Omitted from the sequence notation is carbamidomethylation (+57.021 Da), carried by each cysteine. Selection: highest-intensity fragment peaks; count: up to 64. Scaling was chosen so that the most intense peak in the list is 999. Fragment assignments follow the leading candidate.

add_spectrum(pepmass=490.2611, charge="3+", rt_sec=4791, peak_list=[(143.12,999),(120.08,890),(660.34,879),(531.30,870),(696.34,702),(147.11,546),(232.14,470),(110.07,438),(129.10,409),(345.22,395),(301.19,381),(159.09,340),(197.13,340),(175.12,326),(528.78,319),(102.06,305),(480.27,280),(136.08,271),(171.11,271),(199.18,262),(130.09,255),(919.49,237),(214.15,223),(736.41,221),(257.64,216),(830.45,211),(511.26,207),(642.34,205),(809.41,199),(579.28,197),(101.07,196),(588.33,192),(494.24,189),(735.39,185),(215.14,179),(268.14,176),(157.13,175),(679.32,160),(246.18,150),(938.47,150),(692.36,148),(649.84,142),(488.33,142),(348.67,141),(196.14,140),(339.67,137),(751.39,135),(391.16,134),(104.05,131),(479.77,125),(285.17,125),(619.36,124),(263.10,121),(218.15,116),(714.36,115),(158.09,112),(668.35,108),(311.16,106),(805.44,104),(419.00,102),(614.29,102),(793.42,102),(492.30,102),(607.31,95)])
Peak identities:
y1 +K	147.11
y3 +GP	301.19
y5 +YD	579.28
y6 +L	692.36
y7 +L	805.44
y8 +N	919.49
y9++ +H	528.78
y11++ +IE	649.84
b2 +AV	171.11
y1-H2O	129.10
y1-NH3	130.09
a2	143.12
internal IEHN	494.24
imm. E	102.06
imm. H	110.07
imm. Y	136.08
Hits:
1. AVIEHNLLYDGPK (prob. 90%)
Modified residues: none; Precursor error: -7.3 ppm

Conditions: The enzyme used for digestion was trypsin. Acquisition details: instrument Q Exactive HF, fragmentation HCD.